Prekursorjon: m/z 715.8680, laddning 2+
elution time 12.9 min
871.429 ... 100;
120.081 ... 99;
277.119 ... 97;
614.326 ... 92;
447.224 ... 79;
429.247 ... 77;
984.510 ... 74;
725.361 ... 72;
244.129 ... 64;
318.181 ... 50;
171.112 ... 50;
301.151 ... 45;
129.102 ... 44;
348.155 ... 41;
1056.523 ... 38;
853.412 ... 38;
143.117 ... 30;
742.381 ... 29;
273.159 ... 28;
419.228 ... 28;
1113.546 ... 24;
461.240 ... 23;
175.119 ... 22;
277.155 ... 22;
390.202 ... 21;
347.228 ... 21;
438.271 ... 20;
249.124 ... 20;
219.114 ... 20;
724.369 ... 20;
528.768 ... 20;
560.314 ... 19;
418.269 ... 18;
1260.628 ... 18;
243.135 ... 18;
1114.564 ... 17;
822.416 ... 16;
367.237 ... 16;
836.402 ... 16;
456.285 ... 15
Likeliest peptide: VAFEIEQGQKGPQ, probability 0.99
Chemical formula: C63H99N17O21
Calculated mass: 1429.7201 Da
Intensity explained: 79%
Neutral mass: 1429.721 Da
Peptide ends: one end was not made by the enzyme
Order not fixed by the main ion series: V1-A2, G8-Q9, P12-Q13
What each peak is: 244.129 = y2 | 301.151 = y3 | 429.247 = y4 | 614.326 = y6 | 742.381 = y7 | 871.429 = y8 | 984.510 = y9 | 1113.546 = y10 | 1260.628 = y11 | 171.112 = b2 | 318.181 = b3 | 447.224 = b4 | 560.314 = b5 | 725.361 = y7-NH3 | 853.412 = y8-H2O | 143.117 = a2 | 419.228 = a4 | 219.114 = internal AF | 243.135 = internal EI | 249.124 = internal FE-CO | 277.119 = internal FE | 348.155 = internal AFE | 390.202 = internal FEI | 461.240 = internal AFEI | 120.081 = imm. F

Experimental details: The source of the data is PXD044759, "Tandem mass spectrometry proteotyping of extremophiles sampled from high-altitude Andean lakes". The sample: organism: unclassified Chromatiaceae bacterium; strain: isolate SS13; material: cells. Proteins were subjected to digestion with trypsin. Tandem mass spectra were obtained on Q Exactive HF.